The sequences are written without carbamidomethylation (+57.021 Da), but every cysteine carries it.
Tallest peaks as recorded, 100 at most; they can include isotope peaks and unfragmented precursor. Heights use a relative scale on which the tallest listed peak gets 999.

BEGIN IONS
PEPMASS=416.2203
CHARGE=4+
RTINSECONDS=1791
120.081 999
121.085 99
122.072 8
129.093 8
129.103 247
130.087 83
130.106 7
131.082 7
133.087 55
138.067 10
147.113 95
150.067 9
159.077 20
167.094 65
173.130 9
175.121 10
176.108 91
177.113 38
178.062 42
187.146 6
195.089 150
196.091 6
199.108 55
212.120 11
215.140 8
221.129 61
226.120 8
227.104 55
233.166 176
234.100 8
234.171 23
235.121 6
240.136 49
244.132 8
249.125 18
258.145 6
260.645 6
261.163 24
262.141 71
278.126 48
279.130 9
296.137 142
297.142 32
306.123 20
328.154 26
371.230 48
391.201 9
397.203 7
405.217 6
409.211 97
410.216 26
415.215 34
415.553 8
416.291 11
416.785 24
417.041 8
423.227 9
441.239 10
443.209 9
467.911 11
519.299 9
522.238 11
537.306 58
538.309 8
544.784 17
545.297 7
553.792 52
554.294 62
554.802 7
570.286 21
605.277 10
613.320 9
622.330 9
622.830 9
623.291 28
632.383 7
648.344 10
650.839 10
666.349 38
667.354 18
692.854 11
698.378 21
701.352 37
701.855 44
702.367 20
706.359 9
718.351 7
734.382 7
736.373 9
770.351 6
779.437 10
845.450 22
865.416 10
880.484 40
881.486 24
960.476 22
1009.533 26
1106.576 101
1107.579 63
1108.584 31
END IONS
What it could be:
#1 LFTGHPETLEKFDK (confidence 99%)
Precursor error: +3.6 ppm
Matched intensity: 85%
Precursor neutral mass: 1660.852 Da
Order not fixed by the main ion series: L1-F2
Ions assigned: 120.08 -> immonium F, 121.09 -> immonium F M+1, 129.10 -> y1-18, 130.09 -> y1-17, 130.11 -> y1-18 M+1, 131.08 -> internal TG-28, 147.11 -> y1, 159.08 -> internal TG, 167.09 -> internal GH-28, 187.15 -> internal TL-28, 195.09 -> internal GH, 196.09 -> internal GH M+1, 199.11 -> internal PE-28, 215.14 -> internal TL, 221.13 -> internal FT-28, 227.10 -> internal PE, 233.17 -> a2, 234.17 -> a2 M+1, 235.12 -> internal HP, 240.14 -> internal EK-18, 244.13 -> y2-18, 249.13 -> internal FT, 258.15 -> internal EK, 260.65 -> y4-17^2, 261.16 -> b2, 262.14 -> y2, 278.13 -> internal TGH-18, 279.13 -> internal TGH-18 M+1, 296.14 -> internal TGH, 297.14 -> internal TGH M+1, 328.15 -> internal PET, 371.23 -> internal LEK, 391.20 -> y3-18, 405.22 -> internal EKF, 409.21 -> y3, 410.22 -> y3 M+1, 441.24 -> internal PETL, 443.21 -> internal FTGH, 467.91 -> y12^3, 519.30 -> y4-18, 537.31 -> y4, 538.31 -> y4 M+1, 544.78 -> y9-18^2, 553.79 -> y9^2, 554.29 -> y9^2 M+1, 613.32 -> y10-18^2, 622.33 -> y10^2, 622.83 -> y10^2 M+1, 648.34 -> y5-18, 650.84 -> y11^2, 666.35 -> y5, 667.35 -> y5 M+1, 698.38 -> internal PETLEK, 701.35 -> y12^2, 701.86 -> y12^2 M+1, 779.44 -> y6, 865.42 -> b8-18, 880.48 -> y7, 881.49 -> y7 M+1, 1009.53 -> y8, 1106.58 -> y9, 1107.58 -> y9 M+1, 1108.58 -> y9 M+2

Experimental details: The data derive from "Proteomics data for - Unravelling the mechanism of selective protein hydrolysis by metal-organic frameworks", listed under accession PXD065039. The sample was obtained from Bos taurus. Sample conditions: material: purified myoglobin; treatment: UiO-66 hydrolysis. The proteins had been digested by trypsin. Instrument: Q Exactive HF.